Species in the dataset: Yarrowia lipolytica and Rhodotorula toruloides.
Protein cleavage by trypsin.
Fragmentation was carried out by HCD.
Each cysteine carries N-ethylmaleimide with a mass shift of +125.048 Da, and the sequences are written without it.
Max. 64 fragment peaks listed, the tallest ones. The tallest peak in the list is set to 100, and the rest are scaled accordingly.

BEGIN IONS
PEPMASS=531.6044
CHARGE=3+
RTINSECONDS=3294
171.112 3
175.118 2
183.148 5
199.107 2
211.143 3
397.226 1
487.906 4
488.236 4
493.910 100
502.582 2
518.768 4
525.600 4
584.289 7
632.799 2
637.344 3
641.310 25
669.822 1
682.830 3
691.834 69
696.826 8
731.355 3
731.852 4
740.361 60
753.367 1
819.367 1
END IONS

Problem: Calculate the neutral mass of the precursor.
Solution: Applying (m/z − 1.00728) × 3 yields 1591.791 Da.

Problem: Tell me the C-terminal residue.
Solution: R, arginine.

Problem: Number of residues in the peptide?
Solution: 13 residues.

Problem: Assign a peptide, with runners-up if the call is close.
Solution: LPTNMNERPFAFR (confidence 99%)

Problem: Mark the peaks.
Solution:
ion	m/z
int. PT-CO	171.112
y1	175.118
a2	183.148
int. PT	199.107
b2	211.143
y6++	397.226
y12+++	493.910
y8++	518.768
precursor-H2O+++	525.600
y9++	584.289
y10-NH3++	632.799
y5	637.344
y10++	641.310
y11-H2O++	682.830
y11++	691.834
y12-H2O++	731.355
y12-NH3++	731.852
y12++	740.361